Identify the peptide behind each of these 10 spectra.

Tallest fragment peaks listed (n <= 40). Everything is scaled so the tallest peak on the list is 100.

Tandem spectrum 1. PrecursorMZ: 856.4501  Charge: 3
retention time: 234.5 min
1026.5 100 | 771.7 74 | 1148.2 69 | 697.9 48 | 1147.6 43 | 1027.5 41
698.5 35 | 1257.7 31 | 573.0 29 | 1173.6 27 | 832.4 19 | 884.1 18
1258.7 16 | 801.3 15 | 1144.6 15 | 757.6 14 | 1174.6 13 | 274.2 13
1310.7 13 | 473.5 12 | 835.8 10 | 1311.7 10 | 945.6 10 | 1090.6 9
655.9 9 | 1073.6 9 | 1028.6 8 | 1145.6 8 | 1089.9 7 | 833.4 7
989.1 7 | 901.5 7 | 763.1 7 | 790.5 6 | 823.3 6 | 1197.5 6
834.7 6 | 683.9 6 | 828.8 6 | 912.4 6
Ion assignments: [(274.2, "y2"), (801.3, "y7"), (1026.5, "y9"), (1173.6, "y10"), (1310.7, "y11"), (655.9, "y11(2+)"), (832.4, "b5"), (945.6, "b6"), (473.5, "b6(2+)"), (1073.6, "b7"), (1144.6, "b8"), (573.0, "b8(2+)"), (1257.7, "b9"), (697.9, "b10(2+)"), (771.7, "b11(2+)"), (884.1, "b13(2+)"), (989.1, "b15(2+)"), (1147.6, "b18(2+)"), (1197.5, "b19(2+)"), (912.4, "y8-NH3"), (833.4, "b5 13C"), (1027.5, "y9 13C"), (1145.6, "b8 13C"), (1174.6, "y10 13C"), (1258.7, "b9 13C"), (1311.7, "y11 13C")]
Candidates, best first: {"(tmt)-C(cam)IESLLQAIHFPQPLSDDVR": 0.99}

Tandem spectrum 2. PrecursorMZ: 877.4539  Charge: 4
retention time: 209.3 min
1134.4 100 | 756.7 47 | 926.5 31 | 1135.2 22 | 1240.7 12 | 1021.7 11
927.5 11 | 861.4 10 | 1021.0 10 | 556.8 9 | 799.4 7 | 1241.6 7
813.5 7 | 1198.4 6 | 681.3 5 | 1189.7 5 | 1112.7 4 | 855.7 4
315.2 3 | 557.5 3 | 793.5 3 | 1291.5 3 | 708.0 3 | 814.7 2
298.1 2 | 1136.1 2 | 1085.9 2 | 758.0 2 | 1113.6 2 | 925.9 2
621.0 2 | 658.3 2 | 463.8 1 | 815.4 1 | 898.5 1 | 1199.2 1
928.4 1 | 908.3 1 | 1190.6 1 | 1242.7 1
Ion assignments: [(708.0, "y12(2+)"), (1021.0, "y18(2+)"), (681.3, "y18(3+)"), (1085.9, "y19(2+)"), (1134.4, "y20(2+)"), (756.7, "y20(3+)"), (1198.4, "y21(2+)"), (799.4, "y21(3+)"), (1291.5, "y22(2+)"), (861.4, "y22(3+)"), (813.5, "b5"), (926.5, "b6"), (1112.7, "b7"), (556.8, "b7(2+)"), (1240.7, "b8"), (315.2, "a1"), (927.5, "b6 13C"), (1113.6, "b7 13C"), (1241.6, "b8 13C")]
Candidates, best first: {"(tmt)-IPEDEIWQPEPESVDVPARPITNTFLER": 0.90}

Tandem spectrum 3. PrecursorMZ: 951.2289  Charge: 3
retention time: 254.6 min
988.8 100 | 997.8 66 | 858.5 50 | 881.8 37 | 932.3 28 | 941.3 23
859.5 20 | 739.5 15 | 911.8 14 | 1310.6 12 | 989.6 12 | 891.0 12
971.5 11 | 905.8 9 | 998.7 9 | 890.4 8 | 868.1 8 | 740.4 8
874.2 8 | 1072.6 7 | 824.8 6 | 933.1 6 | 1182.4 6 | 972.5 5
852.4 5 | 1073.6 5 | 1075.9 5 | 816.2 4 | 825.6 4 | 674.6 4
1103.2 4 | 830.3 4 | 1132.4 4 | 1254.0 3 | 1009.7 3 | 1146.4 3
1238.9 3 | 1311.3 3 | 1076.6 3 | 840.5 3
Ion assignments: [(858.5, "y8"), (971.5, "y9"), (1072.6, "y10"), (890.4, "b14(2+)"), (941.3, "b15(2+)"), (997.8, "b16(2+)"), (1146.4, "b19(2+)"), (1310.6, "b22(2+)"), (840.5, "y8-H2O"), (881.8, "b14-H2O(2+)"), (932.3, "b15-H2O(2+)"), (988.8, "b16-H2O(2+)"), (859.5, "y8 13C"), (972.5, "y9 13C"), (1073.6, "y10 13C")]
Candidates, best first: {"(tmt)-HNFILPTLTVLSTLTLPLSSQLIT": 0.90}

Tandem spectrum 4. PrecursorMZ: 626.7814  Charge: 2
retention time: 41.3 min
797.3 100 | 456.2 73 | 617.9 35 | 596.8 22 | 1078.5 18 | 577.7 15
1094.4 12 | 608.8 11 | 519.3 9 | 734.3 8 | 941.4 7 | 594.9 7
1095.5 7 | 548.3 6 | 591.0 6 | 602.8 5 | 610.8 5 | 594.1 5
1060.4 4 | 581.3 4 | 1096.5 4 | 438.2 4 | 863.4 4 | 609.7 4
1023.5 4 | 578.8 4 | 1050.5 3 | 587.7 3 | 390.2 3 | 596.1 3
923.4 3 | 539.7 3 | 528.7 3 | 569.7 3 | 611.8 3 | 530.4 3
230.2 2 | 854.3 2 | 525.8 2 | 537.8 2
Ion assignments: [(456.2, "y4"), (734.3, "y6"), (863.4, "y7"), (390.2, "b1"), (519.3, "b2"), (797.3, "b4"), (854.3, "b5"), (941.4, "b6"), (1078.5, "b7"), (438.2, "y4-H2O"), (923.4, "b6-H2O"), (1060.4, "b7-H2O"), (1050.5, "a7"), (617.9, "p-H2O(2+)")]
Candidates, best first: {"(tmt)-C(cam)EYDGSHR": 0.99}

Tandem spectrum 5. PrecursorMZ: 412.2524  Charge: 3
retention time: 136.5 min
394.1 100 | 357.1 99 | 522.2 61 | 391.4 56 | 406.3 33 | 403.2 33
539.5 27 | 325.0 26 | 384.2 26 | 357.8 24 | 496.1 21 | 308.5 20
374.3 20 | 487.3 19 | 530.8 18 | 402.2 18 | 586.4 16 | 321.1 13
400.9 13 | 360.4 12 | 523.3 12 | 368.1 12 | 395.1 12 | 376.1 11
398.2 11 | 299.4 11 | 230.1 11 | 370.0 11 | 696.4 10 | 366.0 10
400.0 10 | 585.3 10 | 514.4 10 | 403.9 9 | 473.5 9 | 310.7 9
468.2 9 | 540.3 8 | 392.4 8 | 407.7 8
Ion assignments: [(522.2, "y4"), (376.1, "y6(2+)"), (357.1, "b4(2+)"), (487.3, "b6(2+)"), (530.8, "b7(2+)"), (406.3, "p-H2O(3+)"), (523.3, "y4 13C")]
Candidates, best first: {"(tmt)-RVLDLFSR": 0.95}

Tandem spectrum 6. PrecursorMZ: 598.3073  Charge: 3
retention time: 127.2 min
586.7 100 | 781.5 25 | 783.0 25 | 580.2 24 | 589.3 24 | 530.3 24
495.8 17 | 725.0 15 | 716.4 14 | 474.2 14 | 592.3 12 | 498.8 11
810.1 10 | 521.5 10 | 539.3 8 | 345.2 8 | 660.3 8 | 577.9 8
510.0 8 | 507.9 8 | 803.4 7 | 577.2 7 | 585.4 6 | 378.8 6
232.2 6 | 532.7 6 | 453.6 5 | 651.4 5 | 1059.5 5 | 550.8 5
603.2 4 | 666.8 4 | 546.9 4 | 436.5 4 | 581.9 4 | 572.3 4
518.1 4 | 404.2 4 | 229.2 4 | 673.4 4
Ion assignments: [(232.2, "y2"), (474.2, "y4"), (603.2, "y5"), (716.4, "y6"), (803.4, "y7"), (572.3, "b3"), (673.4, "b4"), (495.8, "b7(2+)"), (539.3, "b8(2+)"), (660.3, "b10(2+)"), (781.5, "b12(2+)"), (810.1, "b13(2+)"), (585.4, "y5-H2O"), (1059.5, "b8-H2O"), (530.3, "b8-H2O(2+)"), (586.7, "b9-H2O(2+)"), (651.4, "b10-H2O(2+)"), (345.2, "y3 or b1"), (725.0, "b11(2+) or y13(2+)"), (592.3, "p-H2O(3+)")]
Candidates, best first: {"(tmt)-DVQTTDTSIEELGR": 0.99}

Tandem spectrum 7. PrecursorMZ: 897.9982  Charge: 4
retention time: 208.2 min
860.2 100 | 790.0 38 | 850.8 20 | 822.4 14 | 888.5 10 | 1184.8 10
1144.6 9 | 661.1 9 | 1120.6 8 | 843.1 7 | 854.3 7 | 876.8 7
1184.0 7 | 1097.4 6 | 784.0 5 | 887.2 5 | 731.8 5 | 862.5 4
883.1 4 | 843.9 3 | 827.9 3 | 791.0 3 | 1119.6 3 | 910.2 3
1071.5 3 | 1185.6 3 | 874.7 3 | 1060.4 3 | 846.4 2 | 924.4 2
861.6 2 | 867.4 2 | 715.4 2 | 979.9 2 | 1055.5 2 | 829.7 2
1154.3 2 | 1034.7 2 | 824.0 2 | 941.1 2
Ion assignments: [(862.5, "y5"), (661.1, "y10(3+)"), (1097.4, "y12(2+)"), (1154.3, "y13(2+)"), (715.4, "b4"), (846.4, "b5"), (1119.6, "b7")]
Candidates, best first: {"(tmt)-MQLIMLC(cam)YNPDFEK(tmt)QK(tmt)PEFLK(tmt)": 0.90}

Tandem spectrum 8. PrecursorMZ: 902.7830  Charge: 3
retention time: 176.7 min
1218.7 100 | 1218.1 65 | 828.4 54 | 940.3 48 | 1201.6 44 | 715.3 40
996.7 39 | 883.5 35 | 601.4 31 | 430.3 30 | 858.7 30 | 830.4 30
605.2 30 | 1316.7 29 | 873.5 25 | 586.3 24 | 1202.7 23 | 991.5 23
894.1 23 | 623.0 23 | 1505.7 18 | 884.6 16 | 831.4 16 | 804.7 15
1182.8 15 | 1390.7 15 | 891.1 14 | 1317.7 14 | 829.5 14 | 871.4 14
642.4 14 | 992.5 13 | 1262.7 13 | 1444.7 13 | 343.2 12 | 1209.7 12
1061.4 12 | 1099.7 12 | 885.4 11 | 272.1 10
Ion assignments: [(272.1, "y2"), (343.2, "y3"), (586.3, "y5"), (715.3, "y6"), (828.4, "y7"), (991.5, "y8"), (1201.6, "y10"), (601.4, "y10(2+)"), (1316.7, "y11"), (1444.7, "y12"), (804.7, "y13(2+)"), (430.3, "b2"), (642.4, "b4"), (830.4, "b6"), (1099.7, "b9"), (1262.7, "b10"), (1390.7, "b11"), (1505.7, "b12"), (858.7, "b14(2+)"), (940.3, "b15(2+)"), (996.7, "b16(2+)"), (1061.4, "b17(2+)"), (1182.8, "b19(2+)"), (1218.1, "b20(2+)"), (883.5, "b7-H2O"), (873.5, "a7"), (829.5, "y7 13C"), (831.4, "b6 13C"), (884.6, "b7-H2O 13C"), (992.5, "y8 13C"), (1202.7, "y10 13C"), (1317.7, "y11 13C")]
Candidates, best first: {"(tmt)-SIPDTSAPTYQDPLYLEDQAPR": 0.99}

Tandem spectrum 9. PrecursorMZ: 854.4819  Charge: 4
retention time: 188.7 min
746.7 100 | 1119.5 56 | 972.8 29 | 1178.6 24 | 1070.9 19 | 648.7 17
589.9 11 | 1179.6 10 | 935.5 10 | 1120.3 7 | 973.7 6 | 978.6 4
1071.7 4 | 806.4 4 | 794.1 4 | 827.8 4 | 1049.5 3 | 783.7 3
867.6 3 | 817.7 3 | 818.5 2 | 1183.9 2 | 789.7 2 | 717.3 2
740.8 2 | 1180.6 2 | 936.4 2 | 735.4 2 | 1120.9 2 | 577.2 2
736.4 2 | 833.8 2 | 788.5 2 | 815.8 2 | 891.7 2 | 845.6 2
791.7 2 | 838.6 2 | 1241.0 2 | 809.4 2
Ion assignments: [(867.6, "y13(2+)"), (972.8, "y15(2+)"), (648.7, "y15(3+)"), (1070.9, "y17(2+)"), (1119.5, "y18(2+)"), (746.7, "y18(3+)"), (1183.9, "y19(2+)"), (806.4, "b6"), (935.5, "b7"), (1049.5, "b8"), (1178.6, "b9"), (589.9, "b9(2+)"), (717.3, "b5-H2O"), (936.4, "b7 13C"), (1179.6, "b9 13C")]
Candidates, best first: {"(tmt)-SLFASAENEPPVPLVGNWRPPQPIK(tmt)GR": 0.90}

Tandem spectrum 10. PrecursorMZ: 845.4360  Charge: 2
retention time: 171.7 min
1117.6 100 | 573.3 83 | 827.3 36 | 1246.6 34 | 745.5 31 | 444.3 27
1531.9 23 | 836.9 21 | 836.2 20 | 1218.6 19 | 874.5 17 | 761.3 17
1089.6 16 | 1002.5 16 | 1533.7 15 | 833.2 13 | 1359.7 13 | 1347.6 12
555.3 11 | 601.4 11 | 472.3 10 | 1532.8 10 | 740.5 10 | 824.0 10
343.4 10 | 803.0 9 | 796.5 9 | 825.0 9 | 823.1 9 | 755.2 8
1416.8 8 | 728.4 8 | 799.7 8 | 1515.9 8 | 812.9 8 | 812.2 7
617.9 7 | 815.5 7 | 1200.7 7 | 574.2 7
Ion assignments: [(1089.6, "y9"), (1218.6, "y10"), (1347.6, "y11"), (343.4, "b1"), (472.3, "b2"), (601.4, "b3"), (761.3, "b4"), (874.5, "b5"), (1002.5, "b6"), (1117.6, "b7"), (1246.6, "b8"), (1359.7, "b9"), (1416.8, "b10"), (1515.9, "b11"), (555.3, "y5-H2O"), (1200.7, "y10-H2O"), (444.3, "y4 or a2"), (573.3, "y5 or a3"), (836.2, "p-H2O(2+)")]
Candidates, best first: {"(tmt)-LEEC(cam)IQDELGVR": 0.99}

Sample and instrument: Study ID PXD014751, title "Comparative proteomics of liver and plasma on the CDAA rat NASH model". Species: Rattus norvegicus. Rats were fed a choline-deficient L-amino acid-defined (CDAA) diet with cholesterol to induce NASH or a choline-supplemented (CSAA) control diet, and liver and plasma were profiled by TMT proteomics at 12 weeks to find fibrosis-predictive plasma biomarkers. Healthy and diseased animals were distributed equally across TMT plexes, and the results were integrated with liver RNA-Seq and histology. The digest was prepared with trypsin. The instrument was Orbitrap Fusion Lumos, and the fragmentation method was CID. Low-resolution MS/MS; allow 0.5 m/z on fragment masses.